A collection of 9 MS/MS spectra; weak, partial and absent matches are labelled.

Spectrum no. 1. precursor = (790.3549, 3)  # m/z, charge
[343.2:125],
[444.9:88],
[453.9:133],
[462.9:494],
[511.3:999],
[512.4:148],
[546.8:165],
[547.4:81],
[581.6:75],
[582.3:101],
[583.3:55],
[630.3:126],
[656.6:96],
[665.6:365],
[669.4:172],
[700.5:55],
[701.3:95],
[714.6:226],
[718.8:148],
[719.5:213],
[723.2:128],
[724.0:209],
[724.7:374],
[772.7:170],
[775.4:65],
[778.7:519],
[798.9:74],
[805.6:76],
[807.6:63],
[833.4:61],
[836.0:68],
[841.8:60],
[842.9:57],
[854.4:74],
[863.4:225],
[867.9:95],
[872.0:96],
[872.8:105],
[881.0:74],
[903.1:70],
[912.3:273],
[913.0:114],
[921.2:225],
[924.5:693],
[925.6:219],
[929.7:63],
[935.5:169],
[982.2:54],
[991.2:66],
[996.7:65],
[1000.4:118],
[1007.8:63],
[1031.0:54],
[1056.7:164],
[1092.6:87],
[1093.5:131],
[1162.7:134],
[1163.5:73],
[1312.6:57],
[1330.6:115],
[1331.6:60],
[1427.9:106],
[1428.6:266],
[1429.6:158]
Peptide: QELESLRS(+79.97)SS(+79.97)PAPASSAPAPAR
Confidence: 0.40
Competing matches: QELES(+79.97)LRSSS(+79.97)PAPASSAPAPAR, probability 0.35; QELESLRSS(+79.97)S(+79.97)PAPASSAPAPAR, probability 0.20
The peaks do not settle the modification site.
Annotation (best match):
y5+	511.3
y10+	924.5
y10++	462.9
b12-H2O++	714.6
b17-H2O++	921.2
y7+	669.4
y18++	935.5
y12++	546.8
y20++	1056.7
b9-NH3+	1093.5
b12++ or b13-H3PO4++	723.2
y13++	630.3
y3+	343.2
y19++	1000.4
y6+	582.3
y12+	1092.6
y13-H3PO4++	581.6
b17-H3PO4++	881.0
b14++	807.6
y20-H3PO4++	1007.8
b15-H2O++	841.8
b6+	700.5

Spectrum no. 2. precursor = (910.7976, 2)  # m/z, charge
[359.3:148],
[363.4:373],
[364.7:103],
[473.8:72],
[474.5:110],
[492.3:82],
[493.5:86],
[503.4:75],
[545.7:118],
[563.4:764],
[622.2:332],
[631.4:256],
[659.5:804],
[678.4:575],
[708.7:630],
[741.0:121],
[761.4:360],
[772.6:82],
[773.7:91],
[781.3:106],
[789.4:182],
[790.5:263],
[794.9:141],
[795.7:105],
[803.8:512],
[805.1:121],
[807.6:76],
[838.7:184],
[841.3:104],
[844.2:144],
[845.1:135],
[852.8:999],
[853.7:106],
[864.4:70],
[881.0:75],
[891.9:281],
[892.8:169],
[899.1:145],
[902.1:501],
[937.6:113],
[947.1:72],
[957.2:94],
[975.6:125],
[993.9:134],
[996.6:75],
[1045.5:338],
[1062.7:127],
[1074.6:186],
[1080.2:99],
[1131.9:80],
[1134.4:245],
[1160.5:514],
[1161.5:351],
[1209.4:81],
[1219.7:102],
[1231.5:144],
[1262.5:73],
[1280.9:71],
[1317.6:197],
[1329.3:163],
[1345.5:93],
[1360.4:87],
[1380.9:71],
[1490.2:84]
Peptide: S(+79.97)GYGS(+79.97)ESEGEDAETSR
Confidence: 0.30
Competing matches: SGYGS(+79.97)ES(+79.97)EGEDAETSR, probability 0.20; S(+79.97)GYGSES(+79.97)EGEDAETSR, probability 0.20; SGY(+79.97)GS(+79.97)ESEGEDAETSR, probability 0.10; something unlisted, probability 0.20
The peaks do not settle the modification site.
Annotation (best match):
y5+	563.4
y6+	678.4
b11-H3PO4+	1160.5
precursor-H2O++	902.1
y3+	363.4
b11-H3PO4+ isotope	1161.5
b10-H3PO4+	1045.5
y7-H2O+	789.4
b12+	1329.3
b12-H3PO4+	1231.5
y9-H2O+	975.6
b6+	741.0
b8+	957.2
b13-H3PO4+	1360.4
y4+	492.3
y11+	1209.4
y7+	807.6
y8+	864.4

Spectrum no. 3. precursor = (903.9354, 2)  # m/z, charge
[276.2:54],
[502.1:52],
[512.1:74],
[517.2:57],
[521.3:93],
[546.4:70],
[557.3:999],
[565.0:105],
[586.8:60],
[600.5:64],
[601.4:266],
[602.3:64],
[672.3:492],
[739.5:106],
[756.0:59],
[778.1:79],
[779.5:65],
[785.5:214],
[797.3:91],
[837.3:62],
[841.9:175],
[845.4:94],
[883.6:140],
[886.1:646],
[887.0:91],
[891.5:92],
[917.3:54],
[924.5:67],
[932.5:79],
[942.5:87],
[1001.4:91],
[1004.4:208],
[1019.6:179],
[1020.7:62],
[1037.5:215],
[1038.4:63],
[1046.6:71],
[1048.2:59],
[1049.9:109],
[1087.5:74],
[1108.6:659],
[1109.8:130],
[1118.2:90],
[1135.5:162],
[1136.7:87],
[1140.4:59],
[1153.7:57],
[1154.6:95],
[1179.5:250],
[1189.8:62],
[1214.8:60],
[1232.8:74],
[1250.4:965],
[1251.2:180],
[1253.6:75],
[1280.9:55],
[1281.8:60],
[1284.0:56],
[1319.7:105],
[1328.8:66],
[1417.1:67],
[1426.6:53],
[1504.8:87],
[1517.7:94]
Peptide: S(+79.97)AGSGSTAPLLIDPSTPR
Confidence: 0.45
Competing matches: SAGSGS(+79.97)TAPLLIDPSTPR, probability 0.20; SAGS(+79.97)GSTAPLLIDPSTPR, probability 0.15; SAGSGST(+79.97)APLLIDPSTPR, probability 0.05
The peaks do not settle the modification site.
Annotation (best match):
y5+	557.3
b13+	1250.4
y10+	1108.6
y6+	672.3
b8-H3PO4+	601.4
y11+	1179.5
b12-H3PO4+	1037.5
y7+	785.5
b11-H2O+	1004.4
b12+	1135.5
y10+ isotope	1109.8
b16-H2O+	1517.7
b10-H2O+	891.5
b9-H2O+	778.1
b11-H3PO4+	924.5
b8-H3PO4+ isotope	602.3
b12-H3PO4+ isotope	1038.4
y12+	1280.9

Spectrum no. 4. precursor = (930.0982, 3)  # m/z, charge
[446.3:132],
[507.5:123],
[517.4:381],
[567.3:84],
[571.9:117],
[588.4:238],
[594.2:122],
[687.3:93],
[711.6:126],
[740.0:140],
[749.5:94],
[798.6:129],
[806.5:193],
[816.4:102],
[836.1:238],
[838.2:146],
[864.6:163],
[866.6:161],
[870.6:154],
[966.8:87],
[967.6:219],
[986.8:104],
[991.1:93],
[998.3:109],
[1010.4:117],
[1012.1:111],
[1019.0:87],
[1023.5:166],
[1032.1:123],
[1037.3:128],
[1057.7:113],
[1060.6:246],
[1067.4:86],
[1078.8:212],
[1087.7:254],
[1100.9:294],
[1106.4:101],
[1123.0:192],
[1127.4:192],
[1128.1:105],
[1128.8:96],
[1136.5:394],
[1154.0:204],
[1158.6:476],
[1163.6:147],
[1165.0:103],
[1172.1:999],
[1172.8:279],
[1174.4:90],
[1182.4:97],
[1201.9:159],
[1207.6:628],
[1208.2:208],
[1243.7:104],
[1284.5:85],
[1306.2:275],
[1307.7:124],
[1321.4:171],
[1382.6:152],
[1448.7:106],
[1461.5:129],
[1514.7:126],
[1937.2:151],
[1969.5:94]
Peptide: S(+79.97)LTTS(+79.97)GSAALQEPGAVLSAAEVAAAEAR
Confidence: 0.20
Competing matches: S(+79.97)LTTSGS(+79.97)AALQEPGAVLSAAEVAAAEAR, probability 0.15; S(+79.97)LTT(+79.97)SGSAALQEPGAVLSAAEVAAAEAR, probability 0.10; S(+79.97)LT(+79.97)TSGSAALQEPGAVLSAAEVAAAEAR, probability 0.10; something unlisted, probability 0.45
The peaks do not settle the modification site.
Annotation (best match):
b24++	1172.1
b25++	1207.6
y12+	1158.6
b23++	1136.5
y5+	517.4
b22++	1100.9
b23-H3PO4++	1087.7
y6+	588.4
y24++	1154.0
y17++	806.5
b24-H3PO4++	1123.0
y18++	870.6
b9-H3PO4+	838.2
y4+	446.3
b27++	1307.7
y21++	998.3
b20++	986.8
y8+	816.4
y7+	687.3

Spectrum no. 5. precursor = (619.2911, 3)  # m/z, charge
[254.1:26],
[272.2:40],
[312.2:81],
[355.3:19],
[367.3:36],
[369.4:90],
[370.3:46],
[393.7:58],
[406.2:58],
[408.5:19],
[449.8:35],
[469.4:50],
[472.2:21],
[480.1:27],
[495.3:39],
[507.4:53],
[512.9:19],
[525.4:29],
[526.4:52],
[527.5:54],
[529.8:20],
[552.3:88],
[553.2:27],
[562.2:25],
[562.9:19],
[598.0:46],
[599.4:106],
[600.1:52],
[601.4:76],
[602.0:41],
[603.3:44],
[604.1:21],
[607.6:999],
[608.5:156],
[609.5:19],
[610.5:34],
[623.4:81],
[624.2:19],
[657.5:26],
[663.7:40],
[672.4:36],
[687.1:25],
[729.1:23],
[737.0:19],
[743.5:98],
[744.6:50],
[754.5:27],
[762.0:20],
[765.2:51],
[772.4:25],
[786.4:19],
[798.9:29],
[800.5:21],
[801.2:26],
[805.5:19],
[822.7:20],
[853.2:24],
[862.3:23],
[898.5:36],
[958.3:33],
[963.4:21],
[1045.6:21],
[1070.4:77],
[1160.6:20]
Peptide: QLGTLQLGSGDYPSS(+79.97)PR
Confidence: 0.80
Competing matches: QLGTLQLGSGDYPS(+79.97)SPR, probability 0.10; QLGTLQLGSGDY(+79.97)PSSPR, probability 0.05
The peaks do not settle the modification site.
Annotation (best match):
y11-H2O++	599.4
y5+	623.4
y5++	312.2
y4+	526.4
y2+	272.2
b5-H2O+	495.3
y12++	672.4
b9+	898.5
b9++	449.8
y8+	958.3
y5-H3PO4+	525.4
b7+	754.5
y13++	729.1
y9+	1045.6
y5+ isotope	624.2
y6+	786.4

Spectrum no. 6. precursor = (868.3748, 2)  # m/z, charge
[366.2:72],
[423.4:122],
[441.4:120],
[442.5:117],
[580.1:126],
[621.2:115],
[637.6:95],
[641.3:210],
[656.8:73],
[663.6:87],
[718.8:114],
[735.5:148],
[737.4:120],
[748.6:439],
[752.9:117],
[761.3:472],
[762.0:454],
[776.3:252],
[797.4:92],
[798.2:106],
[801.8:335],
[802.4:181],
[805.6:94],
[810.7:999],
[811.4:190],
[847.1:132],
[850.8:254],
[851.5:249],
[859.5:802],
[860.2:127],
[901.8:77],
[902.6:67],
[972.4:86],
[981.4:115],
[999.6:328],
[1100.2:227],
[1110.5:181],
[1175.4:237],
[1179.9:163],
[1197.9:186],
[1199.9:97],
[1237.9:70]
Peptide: GQATT(+79.97)PTPS(+79.97)VHGPTPK
Confidence: 0.40
Competing matches: GQATT(+79.97)PTPSVHGPT(+79.97)PK, probability 0.20; GQATTPT(+79.97)PS(+79.97)VHGPTPK, probability 0.15; GQAT(+79.97)TPTPS(+79.97)VHGPTPK, probability 0.10
The peaks do not settle the modification site.
Annotation (best match):
precursor-H2O++	859.5
y9+	999.6
y14++	776.3
y11+	1197.9
y7+	735.5
b5-H3PO4+	441.4
b7+	737.4
y9-H3PO4+	901.8

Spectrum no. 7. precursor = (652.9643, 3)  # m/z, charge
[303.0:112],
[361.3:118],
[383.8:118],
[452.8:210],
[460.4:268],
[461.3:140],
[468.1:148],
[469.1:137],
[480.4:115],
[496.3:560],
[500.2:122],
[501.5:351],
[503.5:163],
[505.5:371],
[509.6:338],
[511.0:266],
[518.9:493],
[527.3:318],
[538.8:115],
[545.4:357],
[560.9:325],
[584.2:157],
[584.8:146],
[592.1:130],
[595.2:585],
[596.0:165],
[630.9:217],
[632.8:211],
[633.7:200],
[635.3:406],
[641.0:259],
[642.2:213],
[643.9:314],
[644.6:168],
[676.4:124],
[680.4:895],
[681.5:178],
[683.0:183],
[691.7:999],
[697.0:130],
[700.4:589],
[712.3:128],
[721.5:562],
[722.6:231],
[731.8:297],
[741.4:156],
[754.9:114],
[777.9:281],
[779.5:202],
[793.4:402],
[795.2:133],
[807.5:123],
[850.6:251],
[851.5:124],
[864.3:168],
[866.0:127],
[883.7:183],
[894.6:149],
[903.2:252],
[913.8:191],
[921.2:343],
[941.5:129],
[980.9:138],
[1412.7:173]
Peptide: S(+79.97)PSSRPATTAAEYPSAQR
Confidence: 0.85
Competing matches: SPS(+79.97)SRPATTAAEYPSAQR, probability 0.10; SPSS(+79.97)RPATTAAEYPSAQR, probability 0.05
The peaks do not settle the modification site.
Mods: phosphorylation on S1
Annotation (best match):
b13++	700.4
b5+	595.2
y6+	721.5
b10++	518.9
b11-H3PO4++	505.5
b11-H2O++	545.4
y7+	850.6
y6+ isotope	722.6
b8+	864.3
y7+ isotope	851.5
b8-H3PO4++	383.8
y6++	361.3
y2+	303.0

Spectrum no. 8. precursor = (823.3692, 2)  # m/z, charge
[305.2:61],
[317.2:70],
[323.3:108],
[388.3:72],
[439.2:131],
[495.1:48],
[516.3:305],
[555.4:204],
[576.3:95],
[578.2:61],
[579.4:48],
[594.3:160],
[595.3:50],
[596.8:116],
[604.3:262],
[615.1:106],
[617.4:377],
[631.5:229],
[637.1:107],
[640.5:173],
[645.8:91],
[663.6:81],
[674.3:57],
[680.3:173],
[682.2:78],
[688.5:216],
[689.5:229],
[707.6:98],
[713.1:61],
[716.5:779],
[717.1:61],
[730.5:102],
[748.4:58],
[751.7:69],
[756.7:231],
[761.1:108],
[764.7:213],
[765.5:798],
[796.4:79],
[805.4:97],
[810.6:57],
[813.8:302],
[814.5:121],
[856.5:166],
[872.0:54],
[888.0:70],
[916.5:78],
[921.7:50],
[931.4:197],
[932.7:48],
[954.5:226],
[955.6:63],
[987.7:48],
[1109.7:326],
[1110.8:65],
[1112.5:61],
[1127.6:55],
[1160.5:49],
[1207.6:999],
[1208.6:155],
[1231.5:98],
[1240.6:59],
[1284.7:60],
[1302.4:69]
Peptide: GLST(+79.97)PGVS(+79.97)GITGAAAAR
Confidence: 0.80
Competing matches: GLS(+79.97)TPGVS(+79.97)GITGAAAAR, probability 0.20
The peaks do not settle the modification site.
Annotation (best match):
y13+	1207.6
y7+	617.4
y13-H3PO4+	1109.7
y6+	516.3
y13++	604.3
y15-H3PO4++	689.5
y10+	954.5
y13-H3PO4++	555.4
b10-H3PO4+	931.4
y10-H3PO4+	856.5
b7-H3PO4+	594.3
y13+ isotope	1208.6
b4+	439.2
precursor-H2O++	814.5
y8+	730.5
b14-H3PO4+	1231.5
y14-H3PO4++	645.8
b9+	916.5
y4+	388.3
y3+	317.2
y13-H3PO4+ isotope	1110.8
y11-H3PO4+	955.6
b11-H2O+	1112.5
b13-H2O+	1240.6
b7-H2O+	674.3
b7-H3PO4+ isotope	595.3
b13-H3PO4+	1160.5

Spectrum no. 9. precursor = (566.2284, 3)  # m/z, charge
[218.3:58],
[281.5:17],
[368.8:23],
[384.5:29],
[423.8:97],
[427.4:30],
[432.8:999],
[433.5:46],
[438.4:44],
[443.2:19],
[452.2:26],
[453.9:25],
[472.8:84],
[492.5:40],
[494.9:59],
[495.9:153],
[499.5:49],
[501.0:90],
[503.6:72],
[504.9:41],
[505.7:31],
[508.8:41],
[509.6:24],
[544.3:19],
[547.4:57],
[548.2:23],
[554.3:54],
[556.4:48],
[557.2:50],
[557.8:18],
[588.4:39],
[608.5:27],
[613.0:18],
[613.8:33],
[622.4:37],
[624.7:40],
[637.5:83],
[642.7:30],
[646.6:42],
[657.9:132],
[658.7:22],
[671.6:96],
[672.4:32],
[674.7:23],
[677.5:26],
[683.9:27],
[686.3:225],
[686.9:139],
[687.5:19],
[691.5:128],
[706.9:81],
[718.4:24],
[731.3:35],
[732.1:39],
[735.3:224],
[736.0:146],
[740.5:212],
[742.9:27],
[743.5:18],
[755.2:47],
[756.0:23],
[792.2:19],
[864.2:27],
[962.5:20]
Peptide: GGLGASVHS(+79.97)AT(+79.97)EHDAK
Confidence: 0.80
Competing matches: GGLGAS(+79.97)VHSAT(+79.97)EHDAK, probability 0.10; GGLGAS(+79.97)VHS(+79.97)ATEHDAK, probability 0.05
The peaks do not settle the modification site.
Annotation (best match):
y13-H3PO4++	686.3
y13++	735.3
b14++	740.5
y14-H3PO4+++	495.9
y12-H3PO4++	657.9
b14-H3PO4++	691.5
b9++	423.8
y11++	671.6
b11-H3PO4++ or y8-H2O++	501.0
y12++	706.9
y2+	218.3
y11-H3PO4++	622.4
y14-H3PO4++	742.9
y4-H2O+	452.2
b6+	443.2

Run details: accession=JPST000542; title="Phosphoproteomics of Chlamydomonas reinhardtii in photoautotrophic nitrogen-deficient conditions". The study asks which phosphorylation events depend on the kinase TAR1 in Chlamydomonas reinhardtii under photoautotrophic nitrogen-deficient conditions with air containing 5% CO2. Wild type, the tar1-1 mutant and a third line (C1, probably a complemented line) were sampled at 0, 0.5 and 6 h, with four replicates each, for phosphoproteomics. Phosphopeptide-enriched digests of Chlamydomonas cells analysed by LC-MS/MS on an LTQ Orbitrap. The proteins were cleaved with trypsin. Acquisition was done on LTQ Orbitrap. Fragment tolerance: 0.5 m/z.